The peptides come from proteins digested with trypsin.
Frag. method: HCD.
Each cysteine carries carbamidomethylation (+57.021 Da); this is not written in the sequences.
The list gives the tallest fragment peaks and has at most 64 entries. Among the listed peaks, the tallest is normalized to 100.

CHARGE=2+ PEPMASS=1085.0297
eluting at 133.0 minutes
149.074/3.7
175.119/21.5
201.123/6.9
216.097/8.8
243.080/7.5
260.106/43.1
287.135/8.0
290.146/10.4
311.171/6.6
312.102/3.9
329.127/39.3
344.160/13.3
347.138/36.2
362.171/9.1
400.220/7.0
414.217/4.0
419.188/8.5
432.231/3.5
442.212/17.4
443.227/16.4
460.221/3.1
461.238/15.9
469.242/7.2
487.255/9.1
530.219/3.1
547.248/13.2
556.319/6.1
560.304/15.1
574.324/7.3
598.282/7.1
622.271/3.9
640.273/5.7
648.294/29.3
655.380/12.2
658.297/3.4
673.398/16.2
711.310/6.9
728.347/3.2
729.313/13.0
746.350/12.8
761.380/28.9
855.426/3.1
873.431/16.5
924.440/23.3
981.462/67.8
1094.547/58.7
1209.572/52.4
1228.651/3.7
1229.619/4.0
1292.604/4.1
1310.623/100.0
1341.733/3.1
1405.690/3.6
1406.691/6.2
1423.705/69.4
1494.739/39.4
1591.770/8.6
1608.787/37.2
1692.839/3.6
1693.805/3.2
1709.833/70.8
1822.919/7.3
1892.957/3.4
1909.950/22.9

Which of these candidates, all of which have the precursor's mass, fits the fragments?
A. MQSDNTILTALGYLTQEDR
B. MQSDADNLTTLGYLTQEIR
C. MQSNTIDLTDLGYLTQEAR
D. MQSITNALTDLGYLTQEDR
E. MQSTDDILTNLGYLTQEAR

D
b and y ions that find a matching peak: 13 for A, 5 for B, 6 for C, 22 for D and 5 for E.

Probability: 99%
Peak labels: 175.119 -> y1 | 201.123 -> int(SI) | 216.097 -> int(QS) | 243.080 -> b2-NH3 | 260.106 -> b2 | 287.135 -> int(TNA) | 290.146 -> y2 | 329.127 -> b3-H2O | 347.138 -> b3 | 400.220 -> int(ITNA) | 419.188 -> y3 | 442.212 -> b4-H2O | 460.221 -> b4 | 530.219 -> y4-NH3 | 547.248 -> y4 | 648.294 -> y5 | 746.350 -> b7 | 761.380 -> y6 | 855.426 -> y15++ | 924.440 -> y7 | 981.462 -> y8 | 1094.547 -> y9 | 1209.572 -> y10 | 1292.604 -> y11-H2O | 1310.623 -> y11 | 1405.690 -> y12-H2O | 1406.691 -> y12-NH3 | 1423.705 -> y12 | 1494.739 -> y13 | 1591.770 -> y14-NH3 | 1608.787 -> y14 | 1709.833 -> y15 | 1822.919 -> y16 | 1909.950 -> y17